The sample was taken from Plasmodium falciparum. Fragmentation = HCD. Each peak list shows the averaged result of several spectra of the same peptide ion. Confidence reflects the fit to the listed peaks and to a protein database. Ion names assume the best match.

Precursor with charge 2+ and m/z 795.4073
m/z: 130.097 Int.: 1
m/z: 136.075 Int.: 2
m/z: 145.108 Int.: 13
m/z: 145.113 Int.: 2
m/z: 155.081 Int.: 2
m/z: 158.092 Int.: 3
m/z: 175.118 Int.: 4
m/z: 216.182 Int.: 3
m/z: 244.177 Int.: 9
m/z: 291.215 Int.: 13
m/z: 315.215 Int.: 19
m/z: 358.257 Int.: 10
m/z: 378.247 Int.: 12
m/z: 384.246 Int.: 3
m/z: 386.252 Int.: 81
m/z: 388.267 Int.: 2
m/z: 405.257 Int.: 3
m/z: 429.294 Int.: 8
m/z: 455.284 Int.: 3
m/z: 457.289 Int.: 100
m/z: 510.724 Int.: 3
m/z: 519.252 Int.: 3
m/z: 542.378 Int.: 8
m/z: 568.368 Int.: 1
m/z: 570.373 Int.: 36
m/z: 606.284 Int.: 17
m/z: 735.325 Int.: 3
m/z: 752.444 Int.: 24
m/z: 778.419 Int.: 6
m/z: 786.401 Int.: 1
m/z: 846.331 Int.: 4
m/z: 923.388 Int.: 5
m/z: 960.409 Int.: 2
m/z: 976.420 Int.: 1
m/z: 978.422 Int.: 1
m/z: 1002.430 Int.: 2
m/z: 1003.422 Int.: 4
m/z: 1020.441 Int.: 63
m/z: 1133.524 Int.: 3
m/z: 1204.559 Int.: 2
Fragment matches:
145.11,tag ion
155.08,internal PG
158.09,y1-NH3
175.12,y1
216.18,a1
244.18,b1
315.22,b2
358.26,a3
386.25,b3
429.29,a4
457.29,b4
510.72,y9++
519.25,y4
542.38,a5
570.37,b5
606.28,y5
735.33,y6
786.40,prec-H2O++
923.39,y8
1002.43,y9-H2O
1003.42,y9-NH3
1020.44,y9
1133.52,y10
1204.56,y11
Candidate sequences:
1. [+144.1021]-VAAALPGMESTQDR 99%
Chemical formula: C63[13C]3H112N19[15N]O23S
Calculated mass: 1588.8001 Da
Share of listed intensity explained: 83%
Bond coverage: 10 of 13
Residues whose order the peaks leave open: G7-M8, T11-D13